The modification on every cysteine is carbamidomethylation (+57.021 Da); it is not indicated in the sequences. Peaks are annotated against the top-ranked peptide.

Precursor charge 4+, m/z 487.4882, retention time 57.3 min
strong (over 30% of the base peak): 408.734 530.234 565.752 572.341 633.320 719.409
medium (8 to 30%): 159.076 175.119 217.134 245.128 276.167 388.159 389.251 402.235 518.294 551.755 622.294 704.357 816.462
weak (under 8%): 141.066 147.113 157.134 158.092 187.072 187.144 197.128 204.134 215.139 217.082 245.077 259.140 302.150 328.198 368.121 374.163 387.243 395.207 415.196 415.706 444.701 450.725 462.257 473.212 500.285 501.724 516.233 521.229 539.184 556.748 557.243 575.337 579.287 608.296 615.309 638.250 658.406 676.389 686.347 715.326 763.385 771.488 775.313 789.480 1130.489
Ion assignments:
- y1-NH3, 158.092
- AD-CO internal, 159.076
- y1, 175.119
- AD internal, 187.072
- LT-CO internal, 187.144
- LT-H2O internal, 197.128
- LT internal, 215.139
- DE-CO internal, 217.082
- DE internal, 245.077
- y2-NH3, 259.140
- y2, 276.167
- b3, 368.121
- b7++, 388.159
- y3, 389.251
- b13+++, 415.196
- b8++, 444.701
- b9++, 473.212
- y4-H2O, 500.285
- b10++, 501.724
- y4, 518.294
- b11-H2O++, 521.229
- b11++, 530.234
- b5, 539.184
- b12-H2O++, 556.748
- b12-NH3++, 557.243
- b12++, 565.752
- y5-H2O, 615.309
- b13++, 622.294
- y5, 633.320
- b6, 638.250
- y6-H2O, 686.347
- y6, 704.357
- b15++, 715.326
- b7, 775.313
- b12, 1130.489
Putative peptide: DDHGNVHLGGGALADELTR
P(correct): 99%
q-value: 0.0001; Stretches of unproven order: D1-H3, G4-N5

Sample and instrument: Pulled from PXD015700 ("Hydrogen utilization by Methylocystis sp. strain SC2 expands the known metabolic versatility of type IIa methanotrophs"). Sampled organism(s): Methylocystis hydrogenophila. Cell pellets lysed by sonication in 2% sodium deoxycholate with TCEP at 95 °C, alkylated with iodoacetamide, digested with LysC and trypsin, SDC removed with TFA, C18 desalted; label-free LC-MS/MS on Q Exactive. The protein sample was treated with trypsin for digestion. The instrument used was Q Exactive.